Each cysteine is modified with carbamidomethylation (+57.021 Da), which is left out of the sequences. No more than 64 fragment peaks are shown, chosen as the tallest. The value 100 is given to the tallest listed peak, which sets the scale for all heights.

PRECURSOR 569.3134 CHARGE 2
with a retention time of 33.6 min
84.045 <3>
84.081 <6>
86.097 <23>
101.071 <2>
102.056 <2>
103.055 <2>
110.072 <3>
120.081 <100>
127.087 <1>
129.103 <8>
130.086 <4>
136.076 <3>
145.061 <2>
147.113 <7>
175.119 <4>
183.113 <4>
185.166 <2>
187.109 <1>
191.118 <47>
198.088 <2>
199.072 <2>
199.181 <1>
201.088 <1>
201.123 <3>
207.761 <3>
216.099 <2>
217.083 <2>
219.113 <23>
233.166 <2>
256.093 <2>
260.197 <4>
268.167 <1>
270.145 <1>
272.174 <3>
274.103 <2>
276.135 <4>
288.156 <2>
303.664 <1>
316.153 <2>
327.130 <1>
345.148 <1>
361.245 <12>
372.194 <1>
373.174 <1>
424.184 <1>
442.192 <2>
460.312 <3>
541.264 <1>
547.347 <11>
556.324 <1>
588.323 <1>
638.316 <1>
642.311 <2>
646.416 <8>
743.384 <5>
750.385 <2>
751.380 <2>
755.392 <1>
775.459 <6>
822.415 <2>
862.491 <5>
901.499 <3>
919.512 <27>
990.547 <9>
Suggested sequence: FAGSEVSVTLK
Assignment confidence: 0.99
Mods: none
Monoisotopic mass: 1136.6077 Da
Precursor error: +4.0 ppm
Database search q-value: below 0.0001
Precursor neutral mass: 1136.612 Da
Residues the ladder does not order: none
Interpreted peaks:
  120.081 immonium F
  191.118 a2
  919.512 y9
  86.097 immonium L/I
  219.113 b2
  361.245 y3
  547.347 y5
  990.547 y10
  646.416 y6
  129.103 y1-H2O
  147.113 y1
  775.459 y7
  84.081 immonium K-NH3
  862.491 y8
  130.086 y1-NH3
  276.135 b3
  260.197 y2
  183.113 VT-H2O internal
  201.123 VT internal
  460.312 y4
  84.045 immonium E-H2O
  901.499 y9-H2O
  102.056 immonium E
  274.103 GSE internal
  256.093 GSE-H2O internal
  288.156 SVT internal
  145.061 GS internal
  316.153 SEV internal
  217.083 SE internal
  199.072 SE-H2O internal
  216.099 AGS internal
  198.088 AGS-H2O internal
  373.174 GSEV internal
  270.145 SVT-H2O internal
  187.109 VS internal

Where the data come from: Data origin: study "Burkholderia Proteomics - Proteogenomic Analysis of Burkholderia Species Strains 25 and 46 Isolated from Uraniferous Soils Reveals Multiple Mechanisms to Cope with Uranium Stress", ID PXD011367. The sample originates from Burkholderia sp. H5.7(2011). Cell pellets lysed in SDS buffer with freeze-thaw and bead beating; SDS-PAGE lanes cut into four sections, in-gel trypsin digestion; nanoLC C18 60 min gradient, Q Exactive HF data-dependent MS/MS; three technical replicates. Enzyme: trypsin.